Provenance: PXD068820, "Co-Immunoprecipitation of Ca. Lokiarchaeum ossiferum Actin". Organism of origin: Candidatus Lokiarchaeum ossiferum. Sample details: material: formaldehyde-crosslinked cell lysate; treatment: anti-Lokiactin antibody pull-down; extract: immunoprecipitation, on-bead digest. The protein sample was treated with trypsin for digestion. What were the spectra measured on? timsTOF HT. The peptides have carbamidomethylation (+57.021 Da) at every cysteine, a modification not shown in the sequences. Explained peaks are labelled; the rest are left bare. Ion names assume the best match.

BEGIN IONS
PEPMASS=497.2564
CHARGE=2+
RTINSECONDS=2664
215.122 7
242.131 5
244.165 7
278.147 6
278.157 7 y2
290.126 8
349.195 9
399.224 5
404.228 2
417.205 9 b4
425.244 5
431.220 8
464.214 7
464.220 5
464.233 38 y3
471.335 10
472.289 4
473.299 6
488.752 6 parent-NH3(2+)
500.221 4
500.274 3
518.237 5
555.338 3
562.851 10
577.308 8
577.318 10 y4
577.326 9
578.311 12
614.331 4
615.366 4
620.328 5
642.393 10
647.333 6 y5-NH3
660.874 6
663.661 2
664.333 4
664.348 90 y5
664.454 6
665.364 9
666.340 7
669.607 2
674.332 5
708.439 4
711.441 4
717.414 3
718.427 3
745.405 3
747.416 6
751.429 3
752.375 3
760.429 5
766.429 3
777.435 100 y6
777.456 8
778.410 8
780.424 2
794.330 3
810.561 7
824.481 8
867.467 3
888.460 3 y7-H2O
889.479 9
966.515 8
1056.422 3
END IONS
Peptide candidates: {"SEISIWMK": "99%"}
Chemical formula: C45H72N10O13S
Precursor mass error: -1.9 ppm
Matched intensity: 47%
Bonds covered: 5 of 7
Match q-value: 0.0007
Order taken from the database: S1-E2, M7-K8